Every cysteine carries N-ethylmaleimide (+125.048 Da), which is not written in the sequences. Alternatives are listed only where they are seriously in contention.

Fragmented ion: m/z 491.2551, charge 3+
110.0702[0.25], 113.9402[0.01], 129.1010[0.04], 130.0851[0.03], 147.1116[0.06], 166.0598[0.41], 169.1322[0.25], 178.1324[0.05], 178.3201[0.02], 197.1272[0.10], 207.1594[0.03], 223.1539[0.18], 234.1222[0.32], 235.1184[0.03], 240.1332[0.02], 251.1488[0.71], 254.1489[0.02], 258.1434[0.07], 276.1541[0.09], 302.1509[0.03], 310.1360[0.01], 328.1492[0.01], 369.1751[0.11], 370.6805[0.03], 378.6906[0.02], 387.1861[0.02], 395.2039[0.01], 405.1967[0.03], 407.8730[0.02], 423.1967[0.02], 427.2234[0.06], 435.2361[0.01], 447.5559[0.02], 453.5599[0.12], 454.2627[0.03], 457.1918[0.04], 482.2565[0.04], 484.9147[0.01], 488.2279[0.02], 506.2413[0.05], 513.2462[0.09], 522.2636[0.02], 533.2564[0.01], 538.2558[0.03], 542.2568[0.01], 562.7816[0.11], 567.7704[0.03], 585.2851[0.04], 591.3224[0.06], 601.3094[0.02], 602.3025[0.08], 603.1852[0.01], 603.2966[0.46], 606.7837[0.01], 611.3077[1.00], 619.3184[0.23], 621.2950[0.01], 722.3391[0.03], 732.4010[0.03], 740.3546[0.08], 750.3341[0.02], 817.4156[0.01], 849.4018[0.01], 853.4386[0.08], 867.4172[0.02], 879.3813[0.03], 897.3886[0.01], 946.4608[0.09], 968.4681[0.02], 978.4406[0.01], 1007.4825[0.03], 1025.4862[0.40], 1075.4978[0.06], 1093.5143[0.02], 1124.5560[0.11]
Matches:
  IHPVGDLHPTEQ(+0.98)K | 99%
Chemical formula: C65H102N18O21
Calculated monoisotopic mass: 1470.7467 Da
Mass error: -2.2 ppm
Intensity explained: 79%
Bond coverage: 12 of 12
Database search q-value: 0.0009
Precursor neutral mass: 1470.743 Da
Marked peaks:
- 611.3077: y11^2
- 251.1488: b2
- 603.2966: y5
- 1025.4862: y9
- 169.1322: internal-PV-CO
- 110.0702: immonium H
- 619.3184: b6
- 223.1539: a2
- 453.5599: y12^3
- 1124.5560: y10
- 562.7816: y10^2
- 369.1751: internal-PVGD
- 197.1272: internal-PV
- 276.1541: y2
- 513.2462: y9^2
- 853.4386: y7
- 602.3025: y11-H2O^2
- 740.3546: y6
- 258.1434: y2-H2O
- 591.3224: a6
- 147.1116: y1
- 427.2234: y7^2
- 506.2413: y4
- 482.2565: internal-PVGDL
- 585.2851: y5-H2O
- 129.1010: y1-H2O
- 457.1918: internal-PTEQ(+0.98)
- 732.4010: b7
- 370.6805: y6^2
- 235.1184: internal-HP
- 130.0851: y1-NH3
- 405.1967: y3
- 722.3391: y6-H2O
- 1007.4825: y9-H2O
- 302.1509: y5^2
- 968.4681: y8
- 407.8730: y11^3
- 423.1967: internal-GDLH
- 254.1489: internal-PVG
- 601.3094: b6-H2O
- 387.1861: y3-H2O
- 435.2361: b8^2
- 310.1360: internal-PTE-H2O
- 328.1492: internal-PTE

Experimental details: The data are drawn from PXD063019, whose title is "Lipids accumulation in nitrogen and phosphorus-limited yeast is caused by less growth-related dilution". The study's record names Yarrowia lipolytica and Rhodotorula toruloides. Protease used: trypsin. Spectra were acquired by HCD fragmentation.